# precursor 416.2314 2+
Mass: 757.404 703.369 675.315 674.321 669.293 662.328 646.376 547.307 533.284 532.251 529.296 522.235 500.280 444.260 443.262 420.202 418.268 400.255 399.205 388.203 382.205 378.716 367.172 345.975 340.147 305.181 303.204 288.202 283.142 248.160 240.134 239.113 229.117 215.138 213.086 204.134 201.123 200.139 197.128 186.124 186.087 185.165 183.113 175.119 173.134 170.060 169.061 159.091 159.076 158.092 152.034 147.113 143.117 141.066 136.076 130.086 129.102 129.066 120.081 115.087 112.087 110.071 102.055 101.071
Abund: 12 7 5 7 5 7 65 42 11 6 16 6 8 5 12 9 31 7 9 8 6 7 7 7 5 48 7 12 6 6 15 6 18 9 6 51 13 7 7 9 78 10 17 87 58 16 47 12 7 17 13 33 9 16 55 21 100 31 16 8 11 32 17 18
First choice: GQVELTGK
ID confidence: 99%
Elemental formula: C35H62N10O13 | Monoisotopic mass: 830.4498 Da | Cleavages seen: 6 of 7 | Protein's organism: Mus musculus | Order taken from the database: G1-Q2
Fragment annotation: 129.102 y1-H2O, 186.087 b2, 646.376 y6, 204.134 y2, 305.181 y3, 169.061 b2-NH3, 547.307 y5, 147.113 y1, 418.268 y4, 130.086 y1-NH3, 101.071 immonium Q, 102.055 immonium E, 158.092 a2, 529.296 y5-H2O, 201.123 y4-NH3++, 757.404 y7-NH3, 186.124 y2-H2O, 400.255 y4-H2O, 378.716 y7-H2O++

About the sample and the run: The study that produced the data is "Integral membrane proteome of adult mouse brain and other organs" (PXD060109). This one is from Mus musculus. Sample conditions: genotype: wild type; material: spleen; extract: integral membrane fraction (carbonate-extracted); time: adult. Digestion enzyme: trypsin.